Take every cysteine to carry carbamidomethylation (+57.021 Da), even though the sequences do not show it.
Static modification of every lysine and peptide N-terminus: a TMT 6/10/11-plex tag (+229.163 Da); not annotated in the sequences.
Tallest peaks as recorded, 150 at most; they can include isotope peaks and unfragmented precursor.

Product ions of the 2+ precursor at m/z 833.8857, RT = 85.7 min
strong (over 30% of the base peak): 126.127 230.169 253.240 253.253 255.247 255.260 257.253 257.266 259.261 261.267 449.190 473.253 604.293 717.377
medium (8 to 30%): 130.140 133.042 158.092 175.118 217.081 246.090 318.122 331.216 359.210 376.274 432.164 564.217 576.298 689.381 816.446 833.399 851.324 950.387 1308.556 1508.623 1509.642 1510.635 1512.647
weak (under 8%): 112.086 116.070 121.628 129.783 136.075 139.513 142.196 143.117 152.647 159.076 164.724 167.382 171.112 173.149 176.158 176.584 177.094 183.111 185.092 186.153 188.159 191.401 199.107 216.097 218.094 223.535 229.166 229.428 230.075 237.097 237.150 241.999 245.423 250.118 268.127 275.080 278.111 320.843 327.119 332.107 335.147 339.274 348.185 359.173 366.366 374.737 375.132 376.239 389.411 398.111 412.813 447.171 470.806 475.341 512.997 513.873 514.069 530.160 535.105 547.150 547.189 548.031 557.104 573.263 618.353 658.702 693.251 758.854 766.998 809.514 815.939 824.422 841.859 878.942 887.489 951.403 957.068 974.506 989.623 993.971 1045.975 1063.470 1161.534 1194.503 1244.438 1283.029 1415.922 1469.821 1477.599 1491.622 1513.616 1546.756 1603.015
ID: ENMIVASEDNCR 99%
Modifications: only the fixed ones; Elemental formula: C63[13C]4H112N19[15N]O25S2; Bonds covered: 11 of 11; Protein: non-specific serine/threonine protein kinase (MGAL_10B030722, A0A8B6GUF9); Protein positions: 940-951; Residues whose order the peaks leave open: none
Matched peaks:
112.086: imm(R-NH3)
126.127: reporter ion
130.140: reporter ion
133.042: imm(C(cam))
158.092: y_1-NH3
175.118: y_1
230.169: tag ion
318.122: y_2-NH3
331.216: a_1
332.107: SED internal
335.147: y_2
359.173: NMI internal
359.210: b_1
432.164: y_3-NH3
449.190: y_3
473.253: b_2
547.189: y_4-NH3
564.217: y_4
576.298: a_3
604.293: b_3
689.381: a_4
693.251: y_5
717.377: b_4
816.446: b_5
851.324: y_7
887.489: b_6
950.387: y_8
974.506: b_7
1063.470: y_9
1194.503: y_10
1308.556: y_11

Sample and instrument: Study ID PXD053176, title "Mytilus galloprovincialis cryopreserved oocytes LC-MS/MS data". The sample originates from Mytilus galloprovincialis. Experimental condition: material: oocytes; multiplexed conditions: seawater control, DMSO 1.5 M, ethylene glycol 1.5 M, each cryoprotectant with flash freezing or monitored slow freezing; fraction: 1. The proteins were cleaved with trypsin. Instrument of acquisition: LTQ Orbitrap Elite.